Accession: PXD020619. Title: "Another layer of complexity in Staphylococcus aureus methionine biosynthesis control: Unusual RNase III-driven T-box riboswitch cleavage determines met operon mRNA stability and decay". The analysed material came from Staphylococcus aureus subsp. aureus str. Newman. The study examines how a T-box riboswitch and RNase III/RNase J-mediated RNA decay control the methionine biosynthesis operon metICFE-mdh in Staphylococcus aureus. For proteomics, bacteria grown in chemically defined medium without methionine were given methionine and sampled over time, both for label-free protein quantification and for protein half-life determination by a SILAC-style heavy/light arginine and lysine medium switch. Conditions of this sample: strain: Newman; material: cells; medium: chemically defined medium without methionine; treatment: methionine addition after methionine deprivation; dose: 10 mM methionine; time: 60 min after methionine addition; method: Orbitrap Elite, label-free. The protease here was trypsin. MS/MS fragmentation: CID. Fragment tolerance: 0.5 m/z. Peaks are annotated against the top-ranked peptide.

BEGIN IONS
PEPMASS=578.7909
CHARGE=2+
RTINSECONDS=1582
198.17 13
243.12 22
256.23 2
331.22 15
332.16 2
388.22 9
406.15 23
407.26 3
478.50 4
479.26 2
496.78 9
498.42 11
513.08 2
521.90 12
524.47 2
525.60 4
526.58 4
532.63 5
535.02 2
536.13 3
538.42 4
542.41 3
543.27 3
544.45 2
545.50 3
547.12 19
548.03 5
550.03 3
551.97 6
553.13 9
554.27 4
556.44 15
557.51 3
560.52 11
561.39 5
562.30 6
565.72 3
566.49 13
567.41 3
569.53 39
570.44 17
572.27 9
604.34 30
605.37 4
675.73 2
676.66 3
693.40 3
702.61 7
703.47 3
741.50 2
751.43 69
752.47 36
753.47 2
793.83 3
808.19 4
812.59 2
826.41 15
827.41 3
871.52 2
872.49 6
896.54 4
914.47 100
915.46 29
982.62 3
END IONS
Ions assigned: 243.12 b2, 256.23 y2-H2O, 331.22 y3, 388.22 b3-H2O, 406.15 b3, 407.26 b3+i, 521.90 y9^2, 569.53 precursor-H2O^2, 604.34 y6, 605.37 y6+i, 693.40 b6-H2O, 751.43 y7, 752.47 y7+i, 826.41 b7, 827.41 b7+i, 914.47 y8, 915.46 y8+i
Interpretation: [+57.0215]-GKYFGTDGVR, 0.55 or GK[+57.0215]YFGTDGVR, 0.15
Measured neutral mass: 1155.567 Da